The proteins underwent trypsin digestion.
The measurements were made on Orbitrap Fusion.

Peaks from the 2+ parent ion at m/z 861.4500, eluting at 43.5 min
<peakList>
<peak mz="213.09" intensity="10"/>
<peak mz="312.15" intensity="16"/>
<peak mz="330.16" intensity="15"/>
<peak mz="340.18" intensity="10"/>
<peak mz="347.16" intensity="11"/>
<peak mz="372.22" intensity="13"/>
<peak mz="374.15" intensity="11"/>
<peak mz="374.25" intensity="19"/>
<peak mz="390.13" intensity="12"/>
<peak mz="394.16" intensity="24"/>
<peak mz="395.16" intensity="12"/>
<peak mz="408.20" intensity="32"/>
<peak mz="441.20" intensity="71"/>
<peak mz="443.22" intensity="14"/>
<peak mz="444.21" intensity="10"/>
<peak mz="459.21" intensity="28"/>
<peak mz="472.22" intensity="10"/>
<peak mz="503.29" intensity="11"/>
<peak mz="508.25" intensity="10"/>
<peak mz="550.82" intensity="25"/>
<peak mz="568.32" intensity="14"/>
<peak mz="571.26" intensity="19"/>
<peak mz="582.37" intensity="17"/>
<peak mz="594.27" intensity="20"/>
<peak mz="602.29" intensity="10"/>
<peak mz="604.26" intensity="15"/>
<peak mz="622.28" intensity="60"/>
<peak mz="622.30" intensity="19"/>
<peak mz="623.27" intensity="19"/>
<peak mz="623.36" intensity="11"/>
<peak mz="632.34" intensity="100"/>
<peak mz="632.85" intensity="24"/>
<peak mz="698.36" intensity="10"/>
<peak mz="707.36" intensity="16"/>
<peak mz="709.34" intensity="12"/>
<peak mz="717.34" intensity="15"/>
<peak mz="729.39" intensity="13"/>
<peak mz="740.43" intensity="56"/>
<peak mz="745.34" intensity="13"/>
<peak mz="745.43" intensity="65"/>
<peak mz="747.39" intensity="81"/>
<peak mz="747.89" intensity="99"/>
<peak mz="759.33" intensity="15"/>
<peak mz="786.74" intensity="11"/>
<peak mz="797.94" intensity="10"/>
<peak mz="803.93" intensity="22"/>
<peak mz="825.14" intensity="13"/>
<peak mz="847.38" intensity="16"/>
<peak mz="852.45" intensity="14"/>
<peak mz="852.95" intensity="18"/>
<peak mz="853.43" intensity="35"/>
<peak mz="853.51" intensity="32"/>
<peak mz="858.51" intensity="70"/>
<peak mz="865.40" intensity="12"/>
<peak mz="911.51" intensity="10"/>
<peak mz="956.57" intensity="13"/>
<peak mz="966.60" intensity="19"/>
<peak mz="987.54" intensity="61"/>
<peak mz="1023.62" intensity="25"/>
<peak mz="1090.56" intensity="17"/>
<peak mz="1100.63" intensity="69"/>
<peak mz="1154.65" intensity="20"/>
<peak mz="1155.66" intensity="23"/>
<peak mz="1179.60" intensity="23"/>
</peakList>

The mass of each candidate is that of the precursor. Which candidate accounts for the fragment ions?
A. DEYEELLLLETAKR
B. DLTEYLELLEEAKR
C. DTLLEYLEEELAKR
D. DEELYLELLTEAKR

B.

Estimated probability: 0.99
Fragment matches:
ion	m/z
y(5)	632.34
y(12)++ M+1	747.89
y(12)++	747.39
b(4)-H2O	441.20
y(7)	858.51
y(9)	1100.63
y(6)	745.43
y(8)	987.54
b(5)	622.28
b(4)	459.21
y(9)++	550.82
TEY internal	394.16
y(13)++	803.93
a(5)	594.27
y(3)	374.25
prec-NH3++	852.95
b(9)	1090.56
b(3)-H2O	312.15
b(3)	330.16
b(5)-H2O	604.26
b(6)-H2O	717.34
prec-H2O++	852.45
y(4)	503.29